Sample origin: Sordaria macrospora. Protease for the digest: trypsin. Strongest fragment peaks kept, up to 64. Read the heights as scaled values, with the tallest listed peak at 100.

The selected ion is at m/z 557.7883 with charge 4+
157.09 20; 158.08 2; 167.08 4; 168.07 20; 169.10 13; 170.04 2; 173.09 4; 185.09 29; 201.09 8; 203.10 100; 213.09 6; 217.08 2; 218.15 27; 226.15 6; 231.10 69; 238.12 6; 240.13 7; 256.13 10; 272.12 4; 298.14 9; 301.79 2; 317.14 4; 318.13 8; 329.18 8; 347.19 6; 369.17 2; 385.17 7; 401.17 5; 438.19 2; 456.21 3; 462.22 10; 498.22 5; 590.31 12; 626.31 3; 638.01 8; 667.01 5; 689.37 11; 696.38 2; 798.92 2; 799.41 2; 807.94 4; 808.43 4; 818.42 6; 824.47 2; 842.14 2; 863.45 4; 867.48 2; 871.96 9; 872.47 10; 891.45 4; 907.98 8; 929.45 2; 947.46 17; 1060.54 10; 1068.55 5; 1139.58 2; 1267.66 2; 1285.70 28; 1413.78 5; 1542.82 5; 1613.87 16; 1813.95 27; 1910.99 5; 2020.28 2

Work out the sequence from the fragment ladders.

At charge 4+, a precursor m/z of 557.7883 gives a neutral mass of 2227.124 Da.

Start at 19.018 (water plus a proton) and follow the y series from the C-terminus:
y2 218.15: +199.13 = maybe A + K; order not shown
y3 347.19: +129.04 = E
y4 462.22: +115.03 = D
y5 590.31: +128.09 = K
y6 689.37: +99.06 = V
y7 818.42: +129.05 = E
y8 947.46: +129.04 = E
y9 1060.54: +113.08 = L/I
y11 1285.70: +225.16 = maybe K + P; order not shown
y12 1413.78: +128.08 = K
y13 1542.82: +129.04 = E
y14 1613.87: +71.05 = A
y16 1813.95: +200.08 = maybe A + E; order not shown
y17 1910.99: +97.04 = P
Intact peptide (MH+) less the final y ion: 317.14 = a gap of unknown composition

Beginning at a proton (1.007), read the b ions from the N-terminus:
b2 231.10: +230.09 = maybe E + T, or M + V; order not shown
b3 318.13: +87.03 = S

These singly charged ions give only part of the sequence: <gap 230.09>SP<gap 200.08>AEK<gap 225.16>LEEVKDE<gap 199.13>. L stands for leucine or isoleucine, which have the same mass.

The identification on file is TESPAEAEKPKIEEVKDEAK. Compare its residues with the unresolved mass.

Gap 230.09 -> TE (230.090)
Gap 200.08 -> AE (200.080)
Gap 225.16 -> PK (225.148)
Gap 199.13 -> AK (199.132)
Calculated mass 2227.122 Da; observed 2227.124 Da.

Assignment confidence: almost certain
Ion assignments: 203.10 (a2), 231.10 (b2), 185.09 (internal SP), 1285.70 (y11), 218.15 (y2), 1813.95 (y16), 947.46 (y8), 1613.87 (y14), 169.10 (internal PA), 590.31 (y5), 689.37 (y6), 256.13 (internal SPA), 1060.54 (y9), 462.22 (y4), 871.96 (y15(2+)), 298.14 (internal PAE), 201.09 (internal AE), 318.13 (b3), 329.18 (y3-H2O), 385.17 (internal ESPA), 238.12 (internal SPA-H2O), 347.19 (y3), 818.42 (y7), 226.15 (internal KP), 213.09 (b2-H2O), 1910.99 (y17), 498.22 (internal PAEAE), 1413.78 (y12), 401.17 (internal AEAE), 1542.82 (y13), 167.08 (internal SP-H2O), 173.09 (internal AE-CO), 863.45 (y15-NH3(2+)), 272.12 (internal AEA), 626.31 (internal PAEAEK), 369.17 (internal PAEA), 217.08 (internal ES), 798.92 (y14-NH3(2+)), 929.45 (y8-H2O)